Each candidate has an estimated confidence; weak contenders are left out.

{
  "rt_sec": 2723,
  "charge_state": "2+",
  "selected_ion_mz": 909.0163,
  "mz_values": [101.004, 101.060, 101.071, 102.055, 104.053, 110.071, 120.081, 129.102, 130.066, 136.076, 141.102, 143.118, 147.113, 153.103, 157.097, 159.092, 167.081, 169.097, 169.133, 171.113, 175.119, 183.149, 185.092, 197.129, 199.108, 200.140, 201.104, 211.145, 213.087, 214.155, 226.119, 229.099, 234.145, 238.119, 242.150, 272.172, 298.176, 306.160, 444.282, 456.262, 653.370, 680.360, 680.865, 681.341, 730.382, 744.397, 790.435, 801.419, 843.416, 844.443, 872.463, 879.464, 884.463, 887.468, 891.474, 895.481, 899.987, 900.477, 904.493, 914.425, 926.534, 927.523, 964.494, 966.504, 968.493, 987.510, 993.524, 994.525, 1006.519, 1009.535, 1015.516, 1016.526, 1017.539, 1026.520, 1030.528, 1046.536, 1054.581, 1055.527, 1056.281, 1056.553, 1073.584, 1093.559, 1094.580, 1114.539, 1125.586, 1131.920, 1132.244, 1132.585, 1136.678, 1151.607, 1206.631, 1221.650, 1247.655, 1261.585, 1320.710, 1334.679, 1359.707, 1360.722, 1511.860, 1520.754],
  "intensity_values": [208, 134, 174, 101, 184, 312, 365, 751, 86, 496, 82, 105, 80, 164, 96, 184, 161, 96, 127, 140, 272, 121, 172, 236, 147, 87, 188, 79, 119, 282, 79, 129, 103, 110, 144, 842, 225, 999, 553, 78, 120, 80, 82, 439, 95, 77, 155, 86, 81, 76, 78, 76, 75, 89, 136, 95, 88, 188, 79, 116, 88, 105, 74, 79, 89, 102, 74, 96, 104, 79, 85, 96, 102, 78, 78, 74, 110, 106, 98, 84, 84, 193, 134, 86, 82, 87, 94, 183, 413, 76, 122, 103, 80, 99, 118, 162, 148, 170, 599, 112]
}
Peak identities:
104.05 immonium M
120.08 immonium F
175.12 y1
306.16 y2
681.34 y5
1136.68 b11
1320.71 y12
1511.86 b14
Best match: LRNIGGLVVVDFIDMR
Confidence: 90%
Mods: none
Elemental formula: C81H137N23O22S
Calculated monoisotopic mass: 1816.0029 Da
Precursor mass error: +8.3 ppm
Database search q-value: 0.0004
Protein match: Ribonuclease G (Amuc_0541, B2UP09)
Observed mass: 1816.018 Da

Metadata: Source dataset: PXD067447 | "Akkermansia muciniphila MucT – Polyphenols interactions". Species of origin: Akkermansia muciniphila ATCC BAA-835. Sample conditions: strain: MucT (ATCC BAA-835); material: cells; medium: basal medium; treatment: vehicle control; time: 12 h. Digestion was done with trypsin. Instrument used: Orbitrap Exploris 480. Fragmentation used: HCD.